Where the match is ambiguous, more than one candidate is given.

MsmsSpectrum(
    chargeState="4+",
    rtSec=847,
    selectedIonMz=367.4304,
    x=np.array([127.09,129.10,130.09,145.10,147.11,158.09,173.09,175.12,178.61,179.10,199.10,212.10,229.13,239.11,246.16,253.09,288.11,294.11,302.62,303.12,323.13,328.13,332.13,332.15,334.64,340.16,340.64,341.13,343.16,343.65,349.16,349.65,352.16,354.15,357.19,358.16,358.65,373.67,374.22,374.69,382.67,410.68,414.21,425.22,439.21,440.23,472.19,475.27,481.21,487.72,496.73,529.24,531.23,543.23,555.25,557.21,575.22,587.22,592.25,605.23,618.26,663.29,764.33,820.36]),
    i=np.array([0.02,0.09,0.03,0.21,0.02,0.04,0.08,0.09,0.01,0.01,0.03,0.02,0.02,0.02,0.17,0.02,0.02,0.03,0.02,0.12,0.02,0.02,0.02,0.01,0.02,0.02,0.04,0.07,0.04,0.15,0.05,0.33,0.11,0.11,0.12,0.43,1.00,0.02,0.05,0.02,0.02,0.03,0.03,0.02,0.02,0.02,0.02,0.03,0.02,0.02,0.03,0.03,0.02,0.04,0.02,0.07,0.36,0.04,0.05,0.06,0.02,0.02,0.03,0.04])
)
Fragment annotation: 145.10 a2 | 158.09 y1-NH3 | 173.09 b2 | 175.12 y1 | 179.10 y3-NH3²⁺ | 229.13 y2-NH3 | 246.16 y2 | 340.16 TTH internal | 357.19 y3-NH3 | 373.67 b7-H2O²⁺ | 374.22 y3 | 382.67 b7²⁺ | 439.21 b8²⁺ | 475.27 y4 | 481.21 HDLD internal | 487.72 b9-H2O²⁺ | 496.73 b9²⁺ | 764.33 b7
Interpretation: TATTHHDLDTQAR - 0.99
PTMs: none
Elemental formula: C59H95N21O23
Explained intensity: 21%
From protein: Protein 4.1 homolog isoform X1 (LOC113494423, A0A7E5VJS5)
Location: 2802-2814
Organism: Trichoplusia ni
Residues the ladder does not order: T1-A2, T3-D7

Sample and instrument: The sample is from Trichoplusia ni. Sample details: strain: High Five cells; material: purified recombinant human UBR4/KCMF1/CALM1 complex with copurified insect proteins; extract: HisTrap affinity and size-exclusion purification. For digestion, trypsin was used. Acquisition: HCD on Orbitrap Exploris 480.